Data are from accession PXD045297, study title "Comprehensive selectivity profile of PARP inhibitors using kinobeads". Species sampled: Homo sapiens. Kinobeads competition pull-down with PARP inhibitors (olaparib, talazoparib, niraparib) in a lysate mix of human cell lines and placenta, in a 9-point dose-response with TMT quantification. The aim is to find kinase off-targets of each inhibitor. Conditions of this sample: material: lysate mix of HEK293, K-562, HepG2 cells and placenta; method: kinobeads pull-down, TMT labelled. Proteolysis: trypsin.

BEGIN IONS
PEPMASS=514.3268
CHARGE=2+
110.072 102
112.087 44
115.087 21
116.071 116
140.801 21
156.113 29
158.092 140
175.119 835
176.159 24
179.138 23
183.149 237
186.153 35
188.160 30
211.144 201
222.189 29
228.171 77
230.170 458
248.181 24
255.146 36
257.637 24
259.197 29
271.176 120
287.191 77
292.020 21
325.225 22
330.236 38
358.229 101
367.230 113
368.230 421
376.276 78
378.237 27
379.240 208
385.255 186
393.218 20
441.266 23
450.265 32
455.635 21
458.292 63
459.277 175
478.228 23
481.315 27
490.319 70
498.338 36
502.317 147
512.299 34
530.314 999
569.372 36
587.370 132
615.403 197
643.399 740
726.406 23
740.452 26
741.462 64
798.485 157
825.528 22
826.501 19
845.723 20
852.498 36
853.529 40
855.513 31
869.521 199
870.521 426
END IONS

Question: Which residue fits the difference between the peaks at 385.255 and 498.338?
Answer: That is a gap of 113.083, so it matches leucine or isoleucine (L/I) (residue mass 113.084).

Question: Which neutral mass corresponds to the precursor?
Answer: 1026.639 Da. Working: subtract the proton mass 1.00728 from the m/z, then multiply by 2.

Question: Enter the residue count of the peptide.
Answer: The peptide has 8 residues.

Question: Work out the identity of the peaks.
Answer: 175.119 = y(1) +R, 385.255 = y(3) +PL, 498.338 = y(4) +L, 569.372 = y(5) +A, 741.462 = y(7) +AT, 287.191 = b(1) +(+229.16)-G, 358.229 = b(2) +A, 459.277 = b(3) +T, 530.314 = b(4) +A, 643.399 = b(5) +L, 740.452 = b(6) +P, 853.529 = b(7) +L, 158.092 = y(1)-NH3, 271.176 = y(2)-NH3, 368.230 = y(3)-NH3, 481.315 = y(4)-NH3, 441.266 = b(3)-H2O, 512.299 = b(4)-H2O, 259.197 = a(1), 330.236 = a(2), 502.317 = a(4), 615.403 = a(5), 183.149 = int LP-CO, 211.144 = int LP, 112.087 = Imm-R-NH3, 230.170 = cleaved tag

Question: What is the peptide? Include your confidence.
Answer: (+229.16)-GATALPLR (prob. 0.99)

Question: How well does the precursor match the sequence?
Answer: The theoretical value, m/z 514.3267, yields a relative error of +0.2 ppm.